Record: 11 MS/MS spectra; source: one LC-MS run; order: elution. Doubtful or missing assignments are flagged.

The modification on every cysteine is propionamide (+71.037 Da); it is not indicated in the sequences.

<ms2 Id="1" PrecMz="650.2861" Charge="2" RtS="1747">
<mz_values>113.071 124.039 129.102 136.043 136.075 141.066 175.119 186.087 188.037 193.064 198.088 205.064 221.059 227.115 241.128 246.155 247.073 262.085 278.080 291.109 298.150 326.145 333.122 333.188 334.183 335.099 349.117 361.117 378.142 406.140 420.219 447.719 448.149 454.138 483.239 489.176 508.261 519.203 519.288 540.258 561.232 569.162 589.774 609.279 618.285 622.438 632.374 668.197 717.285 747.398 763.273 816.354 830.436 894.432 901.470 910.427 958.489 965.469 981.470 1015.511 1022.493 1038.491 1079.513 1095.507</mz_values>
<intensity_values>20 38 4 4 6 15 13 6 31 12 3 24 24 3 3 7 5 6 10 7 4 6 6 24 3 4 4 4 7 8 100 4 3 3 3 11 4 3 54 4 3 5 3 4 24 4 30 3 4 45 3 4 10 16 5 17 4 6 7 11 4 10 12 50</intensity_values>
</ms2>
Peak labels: {"y4": 420.219, "y5": 519.288, "y7": 747.398, "y6": 632.374, "parent-CH4SO++": 618.285, "y3": 333.188, "b2": 221.059, "y8": 894.432, "y1": 175.119, "a2": 193.064, "y11": 1079.513, "b6-CH4SO": 489.176, "y11-CH4SO": 1015.511, "y8-CH4SO": 830.436, "b3": 278.080, "b5": 406.140, "y2": 246.155, "a5": 378.142, "GGA internal": 186.087, "y9": 965.469, "GGAM(ox) internal": 333.122, "y9-CH4SO": 901.470, "y8++": 447.719, "y11-CH4SO++": 508.261, "b9-CH4SO": 816.354, "y10-CH4SO": 958.489, "b8-CH4SO": 717.285, "y10": 1022.493, "M(diox)GGA internal": 349.117, "b4": 335.099, "y11++": 540.258, "b7": 668.197, "b8-H2O": 763.273, "y9++": 483.239}
Hits:
* GM(diox)GGAM(ox)DLVSSAR (0.85)
Order not fixed by the main ion series: G1-M2

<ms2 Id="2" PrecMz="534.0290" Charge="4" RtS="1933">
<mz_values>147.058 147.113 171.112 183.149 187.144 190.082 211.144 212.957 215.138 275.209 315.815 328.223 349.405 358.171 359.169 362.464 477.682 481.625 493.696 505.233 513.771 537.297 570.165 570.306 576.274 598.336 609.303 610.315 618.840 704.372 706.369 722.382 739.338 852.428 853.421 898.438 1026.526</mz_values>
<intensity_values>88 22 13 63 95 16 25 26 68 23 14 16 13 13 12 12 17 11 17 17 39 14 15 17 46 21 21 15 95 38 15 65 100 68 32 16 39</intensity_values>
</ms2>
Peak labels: {"y12++": 618.840, "b7": 722.382, "y10": 1026.526, "y10++": 513.771, "b7-H2O": 704.372, "y2": 275.209, "y1": 147.113, "y5": 598.336, "b6": 609.303, "y11++": 570.306, "y12-NH3++": 610.315, "b3": 358.171}
Hits:
* QQTPPGLCPLAGNSVHADKK with an M+1 precursor (0.90)
Order not fixed by the main ion series: Q1-T3, P4-G6, A11-V15, H16-D18

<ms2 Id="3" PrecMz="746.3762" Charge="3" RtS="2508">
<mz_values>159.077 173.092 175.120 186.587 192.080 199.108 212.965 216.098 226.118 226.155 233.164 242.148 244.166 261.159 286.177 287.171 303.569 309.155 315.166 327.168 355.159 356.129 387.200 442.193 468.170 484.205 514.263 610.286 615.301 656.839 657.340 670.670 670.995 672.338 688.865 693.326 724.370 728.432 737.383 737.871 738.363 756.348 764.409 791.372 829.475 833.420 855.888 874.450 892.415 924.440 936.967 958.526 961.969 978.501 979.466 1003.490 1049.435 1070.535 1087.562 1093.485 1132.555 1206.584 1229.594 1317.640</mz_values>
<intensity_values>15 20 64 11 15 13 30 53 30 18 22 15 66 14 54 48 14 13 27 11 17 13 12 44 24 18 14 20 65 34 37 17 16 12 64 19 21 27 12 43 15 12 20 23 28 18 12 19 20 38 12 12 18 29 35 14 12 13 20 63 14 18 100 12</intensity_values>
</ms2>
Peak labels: {"y2": 244.166, "b3": 216.098, "a4": 287.171, "PTQD internal": 442.193, "b10": 924.440, "y13++ iso1": 657.340, "y13++": 656.839, "y9": 829.475, "b4": 315.166, "y8": 728.432, "PTQDPA internal": 610.286, "y11": 1087.562, "PQEE internal": 484.205, "y2-H2O": 226.155, "PQE internal": 355.159, "b2": 159.077, "b11-H2O": 1003.490, "PTQ-H2O internal": 309.155, "y11-NH3": 1070.535, "y10": 958.526, "b8": 756.348, "PTQ internal": 327.168}
Hits:
* TGGVPTQDPAPQEETGGVSALPK with an M+1 precursor (0.90)
Order not fixed by the main ion series: T1-G2, P5-D8, P9-A10, P11-Q12, G16-L21, P22-K23

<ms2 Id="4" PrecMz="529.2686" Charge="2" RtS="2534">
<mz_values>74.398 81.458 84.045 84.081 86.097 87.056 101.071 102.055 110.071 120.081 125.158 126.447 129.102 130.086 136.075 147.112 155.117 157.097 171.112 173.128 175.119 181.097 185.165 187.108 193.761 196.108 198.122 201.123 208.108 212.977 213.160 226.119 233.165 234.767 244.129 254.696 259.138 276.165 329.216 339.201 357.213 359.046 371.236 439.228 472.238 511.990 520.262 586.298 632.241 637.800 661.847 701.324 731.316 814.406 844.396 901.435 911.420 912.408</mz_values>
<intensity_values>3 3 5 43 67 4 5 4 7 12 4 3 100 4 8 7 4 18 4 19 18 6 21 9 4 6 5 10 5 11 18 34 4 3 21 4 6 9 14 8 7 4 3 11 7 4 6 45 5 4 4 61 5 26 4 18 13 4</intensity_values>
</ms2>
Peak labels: {"a1": 129.102, "Imm-L/I": 86.097, "y5": 701.324, "y4": 586.298, "Imm-K-NH3": 84.081, "b2-H2O": 226.119, "y6": 814.406, "b2": 244.129, "SL-CO internal": 173.128, "y1": 175.119, "b1": 157.097, "y7": 901.435, "a3": 329.216, "Imm-F": 120.081, "y3": 439.228, "SL internal": 201.123, "y2": 276.165, "b3-H2O": 339.201, "Imm-Y": 136.075, "b3": 357.213, "b4": 472.238, "parent-H2O++": 520.262, "y2-NH3": 259.138}
Hits:
* (fo)-KSLDFYTR (0.65)
* K(fo)SLDFYTR (0.20)
Positional isomers that this scan does not fully resolve.

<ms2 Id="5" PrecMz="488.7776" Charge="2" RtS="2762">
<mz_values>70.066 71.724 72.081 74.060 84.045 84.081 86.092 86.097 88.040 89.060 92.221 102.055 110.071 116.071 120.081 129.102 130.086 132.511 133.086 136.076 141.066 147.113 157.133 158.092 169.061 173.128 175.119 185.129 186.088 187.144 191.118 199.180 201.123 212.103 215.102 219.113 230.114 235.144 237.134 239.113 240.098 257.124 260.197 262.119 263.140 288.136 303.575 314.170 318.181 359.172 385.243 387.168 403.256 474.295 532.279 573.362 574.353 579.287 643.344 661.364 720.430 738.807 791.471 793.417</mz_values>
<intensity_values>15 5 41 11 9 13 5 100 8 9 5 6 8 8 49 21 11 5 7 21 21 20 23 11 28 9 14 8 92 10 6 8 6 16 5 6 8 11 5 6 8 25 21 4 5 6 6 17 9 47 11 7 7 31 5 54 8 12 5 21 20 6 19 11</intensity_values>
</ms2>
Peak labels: {"Imm-L/I": 86.097, "b2": 186.088, "y5": 573.362, "Imm-F": 120.081, "Imm-V": 72.081, "y4": 474.295, "b2-NH3": 169.061, "b3": 257.124, "y2": 260.197, "y1-H2O": 129.102, "y1": 147.113, "y6": 720.430, "y7": 791.471, "VAE(me) internal": 314.170, "Imm-K-NH3": 84.081, "y1-NH3": 130.086, "a2": 158.092, "y3-H2O": 385.243, "AFV internal": 318.181, "b3-NH3": 240.098, "y3": 403.256, "b4-NH3": 387.168, "AF-CO internal": 191.118, "b3-H2O": 239.113, "AF internal": 219.113, "AE(me) internal": 215.102}
Hits:
* ANAFVAE(me)LK (0.90)
Order not fixed by the main ion series: A1-N2

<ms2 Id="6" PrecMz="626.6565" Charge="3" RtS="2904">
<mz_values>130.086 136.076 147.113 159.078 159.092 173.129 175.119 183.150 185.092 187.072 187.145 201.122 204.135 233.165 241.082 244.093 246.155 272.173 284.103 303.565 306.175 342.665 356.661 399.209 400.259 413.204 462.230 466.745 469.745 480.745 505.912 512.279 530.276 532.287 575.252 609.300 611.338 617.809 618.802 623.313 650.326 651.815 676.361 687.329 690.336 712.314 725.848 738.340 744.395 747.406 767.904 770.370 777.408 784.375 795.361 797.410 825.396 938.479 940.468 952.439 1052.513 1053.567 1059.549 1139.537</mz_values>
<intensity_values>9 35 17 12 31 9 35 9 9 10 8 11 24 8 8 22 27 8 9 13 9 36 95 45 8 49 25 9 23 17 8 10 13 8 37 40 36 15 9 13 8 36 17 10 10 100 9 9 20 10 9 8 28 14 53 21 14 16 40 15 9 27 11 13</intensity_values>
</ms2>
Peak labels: {"b5": 712.314, "b5++": 356.661, "b6++": 413.204, "y9": 940.468, "b4": 575.252, "Imm-Y": 136.076, "y8": 777.408, "y10": 1053.567, "y9-NH3++": 462.230, "y2": 204.135, "b7++": 469.745, "y7": 676.361, "y1": 147.113, "b7": 938.479, "b6": 825.396, "TG internal": 159.078, "TV internal": 201.122, "b11++": 687.329, "TV-CO internal": 173.129, "y1-NH3": 130.086}
Hits:
* (fo)-QRFDHILYTGNTTVGK (0.80)

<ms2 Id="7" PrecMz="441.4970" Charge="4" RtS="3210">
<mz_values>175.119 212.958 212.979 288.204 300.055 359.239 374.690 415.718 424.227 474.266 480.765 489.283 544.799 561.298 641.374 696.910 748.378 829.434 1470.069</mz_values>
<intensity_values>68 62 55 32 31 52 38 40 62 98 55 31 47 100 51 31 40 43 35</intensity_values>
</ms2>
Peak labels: {"y5": 561.298, "y4": 474.266, "y1": 175.119, "b7++": 424.227, "b8++": 480.765, "y3": 359.239, "b9++": 544.799, "b7-H2O": 829.434, "b6": 748.378, "b6++": 374.690, "y2": 288.204}
Hits:
* EHRVPEVLQLSDALR with an M+1 precursor (0.99)
Order not fixed by the main ion series: E1-E6

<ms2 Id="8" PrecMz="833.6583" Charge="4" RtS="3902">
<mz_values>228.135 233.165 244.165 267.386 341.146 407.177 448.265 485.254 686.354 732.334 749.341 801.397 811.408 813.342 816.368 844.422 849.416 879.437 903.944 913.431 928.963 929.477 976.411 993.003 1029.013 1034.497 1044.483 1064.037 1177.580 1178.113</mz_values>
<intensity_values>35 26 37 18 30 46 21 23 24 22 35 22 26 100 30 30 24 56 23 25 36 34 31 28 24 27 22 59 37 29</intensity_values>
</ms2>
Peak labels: {"y7": 813.342, "b19++": 1064.037, "b15++": 879.437, "y7++": 407.177, "b16++": 928.963, "y7-CH4SO": 749.341, "y8": 976.411, "b17++": 993.003, "b3": 448.265}
Hits:
* KRYPGWLSPEACVQAVQAAVQYPYDM(ox)GSK with an M+2 precursor (0.85)
Order not fixed by the main ion series: K1-Y3, P4-A15, V20-Q21, P23-K29

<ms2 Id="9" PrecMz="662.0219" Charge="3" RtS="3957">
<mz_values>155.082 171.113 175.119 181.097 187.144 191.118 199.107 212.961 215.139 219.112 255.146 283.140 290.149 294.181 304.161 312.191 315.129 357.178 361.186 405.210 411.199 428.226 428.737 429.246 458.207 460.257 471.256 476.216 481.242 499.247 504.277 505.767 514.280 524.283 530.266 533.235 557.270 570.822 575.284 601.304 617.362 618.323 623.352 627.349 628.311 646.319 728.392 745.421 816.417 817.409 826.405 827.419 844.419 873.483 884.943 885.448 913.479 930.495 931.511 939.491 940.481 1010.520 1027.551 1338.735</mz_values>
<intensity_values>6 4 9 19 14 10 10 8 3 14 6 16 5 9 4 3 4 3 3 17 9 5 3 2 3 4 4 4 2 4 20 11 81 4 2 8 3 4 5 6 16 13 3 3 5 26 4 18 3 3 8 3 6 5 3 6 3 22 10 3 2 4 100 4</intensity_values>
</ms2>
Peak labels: {"y9": 1027.551, "y9++": 514.280, "b7": 646.319, "y8": 930.495, "y4": 504.277, "PT-H2O internal": 181.097, "y6": 745.421, "y3": 405.210, "y5": 617.362, "PGQ internal": 283.140, "TI-CO internal": 187.144, "b2": 219.112, "a7": 618.323, "y9-NH3++": 505.767, "PT internal": 199.107, "a2": 191.118, "y1": 175.119, "PGQQ internal": 411.199, "IPT-H2O internal": 294.181, "b9-H2O": 826.405, "b6": 533.235, "b9": 844.419, "PG internal": 155.082, "b3": 290.149, "y7": 873.483, "b7-H2O": 628.311, "PGQQL internal": 524.283, "b5": 476.216, "y9-NH3": 1010.520, "y6-NH3": 728.392, "y12": 1338.735, "AAN(deam)G internal": 315.129, "GI internal": 171.113, "y2": 304.161, "y10++": 570.822, "b10-H2O": 939.491, "y8-NH3": 913.479, "TI internal": 215.139, "IPT internal": 312.191, "PGQQLV internal": 623.352, "b5-H2O": 458.207, "AN(deam)GI internal": 357.178, "b4": 361.186, "b10-NH3": 940.481}
Hits:
* FAAAN(deam)GIPTIPGQQLVTER (0.99)
Order not fixed by the main ion series: F1-A2, P8-T9

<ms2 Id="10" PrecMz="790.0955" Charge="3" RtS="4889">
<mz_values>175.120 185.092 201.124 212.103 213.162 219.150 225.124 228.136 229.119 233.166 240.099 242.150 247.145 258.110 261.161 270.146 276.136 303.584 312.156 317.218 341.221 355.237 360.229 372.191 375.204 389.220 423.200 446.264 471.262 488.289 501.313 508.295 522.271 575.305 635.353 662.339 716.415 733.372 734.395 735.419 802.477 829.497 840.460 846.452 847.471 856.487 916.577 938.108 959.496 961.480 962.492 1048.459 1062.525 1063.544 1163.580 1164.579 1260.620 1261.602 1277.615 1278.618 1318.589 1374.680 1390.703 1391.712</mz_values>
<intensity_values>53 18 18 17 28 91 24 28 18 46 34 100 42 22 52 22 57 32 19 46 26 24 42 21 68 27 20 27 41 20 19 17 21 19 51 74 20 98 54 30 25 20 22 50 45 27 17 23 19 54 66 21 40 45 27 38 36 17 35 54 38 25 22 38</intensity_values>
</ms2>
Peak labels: {"y7": 733.372, "a2": 219.150, "y6": 662.339, "b3": 375.204, "y9 iso1": 962.492, "y12 iso1": 1278.618, "y9": 961.480, "b5": 635.353, "y8": 846.452, "y3": 317.218, "FLV internal": 360.229, "b2": 247.145, "y10": 1062.525, "y11 iso1": 1164.579, "y13 iso1": 1391.712, "y12-NH3": 1260.620, "y12": 1277.615, "QFL internal": 389.220, "y11": 1163.580, "y4": 446.264, "VLQ internal": 341.221, "LQL internal": 355.237, "y13": 1390.703, "b4": 522.271, "b6-H2O": 716.415, "FQF internal": 423.200, "QFLV internal": 488.289, "b7-H2O": 829.497, "y5": 575.305}
Hits:
* VFQFLVLQLNTTDLASEEGIK with an M+3 precursor (0.98)
Order not fixed by the main ion series: V1-F2, V6-Q8, G19-K21

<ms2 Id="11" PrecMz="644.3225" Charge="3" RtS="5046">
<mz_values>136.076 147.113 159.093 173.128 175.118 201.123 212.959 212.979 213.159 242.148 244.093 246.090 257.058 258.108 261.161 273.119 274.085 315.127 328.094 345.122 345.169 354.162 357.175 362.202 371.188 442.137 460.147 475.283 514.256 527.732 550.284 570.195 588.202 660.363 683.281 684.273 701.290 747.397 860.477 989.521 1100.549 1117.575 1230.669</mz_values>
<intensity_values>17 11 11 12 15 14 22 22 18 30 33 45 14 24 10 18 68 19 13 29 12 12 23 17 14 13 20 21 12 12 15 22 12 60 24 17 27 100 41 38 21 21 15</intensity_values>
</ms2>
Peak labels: {"y7": 747.397, "b2": 274.085, "y6": 660.363, "a2": 246.090, "y8": 860.477, "y9": 989.521, "DQ internal": 244.093, "QI internal": 242.148, "b3": 345.122, "b6": 701.290, "QE internal": 258.108, "b6-H2O": 683.281, "DQI internal": 357.175, "b5-H2O": 570.195, "y4": 475.283, "y10-NH3": 1100.549, "y10": 1117.575, "b4": 460.147, "ADQ internal": 315.127, "SGQ internal": 273.119, "b6-NH3": 684.273, "y3": 362.202, "y10-H2O++": 550.284, "y11": 1230.669, "IS internal": 201.123, "b2-NH3": 257.058, "IQE internal": 371.188, "b3-NH3": 328.094, "b4-H2O": 442.137, "b5": 588.202, "IS-CO internal": 173.128, "y1": 147.113}
Hits:
* (fo)-NMADQIIQEISGQIQSK (0.65)

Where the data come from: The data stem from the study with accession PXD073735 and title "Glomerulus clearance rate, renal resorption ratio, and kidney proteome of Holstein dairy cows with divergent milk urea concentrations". Material from Bos taurus was analysed. Peptides were produced with trypsin as the protease. Acquisition was done on Q Exactive HF.